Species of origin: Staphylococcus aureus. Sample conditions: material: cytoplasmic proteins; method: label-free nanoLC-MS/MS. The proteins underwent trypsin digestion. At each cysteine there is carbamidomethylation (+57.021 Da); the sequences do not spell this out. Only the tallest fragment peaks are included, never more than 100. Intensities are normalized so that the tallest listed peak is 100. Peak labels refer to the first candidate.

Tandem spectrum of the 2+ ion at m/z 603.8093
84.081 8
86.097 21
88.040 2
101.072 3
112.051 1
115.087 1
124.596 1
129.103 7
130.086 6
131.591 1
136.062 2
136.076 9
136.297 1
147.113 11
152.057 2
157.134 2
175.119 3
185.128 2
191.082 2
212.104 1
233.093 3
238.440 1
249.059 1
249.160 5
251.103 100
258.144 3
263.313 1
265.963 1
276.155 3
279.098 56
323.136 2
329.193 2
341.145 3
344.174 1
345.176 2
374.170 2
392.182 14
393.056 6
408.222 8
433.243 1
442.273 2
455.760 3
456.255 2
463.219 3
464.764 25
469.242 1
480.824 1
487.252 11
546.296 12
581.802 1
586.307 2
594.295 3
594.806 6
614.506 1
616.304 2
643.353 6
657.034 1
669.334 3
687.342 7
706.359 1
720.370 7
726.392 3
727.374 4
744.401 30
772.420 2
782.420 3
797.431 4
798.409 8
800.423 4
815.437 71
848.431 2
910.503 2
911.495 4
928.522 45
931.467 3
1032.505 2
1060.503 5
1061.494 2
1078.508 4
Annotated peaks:
147.113: y(1)
276.155: y(2)
487.252: y(4)
643.353: y(5)
744.401: y(6)
815.437: y(7)
408.222: y(7)++
928.522: y(8)
464.764: y(8)++
546.296: y(9)++
279.098: b(2)
392.182: b(3)
463.219: b(4)
720.370: b(6)
931.467: b(8)
1060.503: b(9)
129.103: y(1)-H2O
130.086: y(1)-NH3
258.144: y(2)-H2O
469.242: y(4)-H2O
726.392: y(6)-H2O
727.374: y(6)-NH3
797.431: y(7)-H2O
798.409: y(7)-NH3
910.503: y(8)-H2O
911.495: y(8)-NH3
455.760: y(8)-H2O++
456.255: y(8)-NH3++
374.170: b(3)-H2O
88.040: a(1)
251.103: a(2)
1032.505: a(9)
594.806: precursor-H2O++
157.134: int LA-CO
185.128: int LA
212.104: int PN
323.136: int PNE-H2O
329.193: int ATR
341.145: int PNE
84.081: imm. K-NH3
86.097: imm. L/I
136.076: imm. Y
Likeliest peptide: DYLATRPNEK
Conf.: very strong, 99%
Not ruled out: -
Monoisotopic mass: 1205.6041 Da
Precursor neutral mass: 1205.604 Da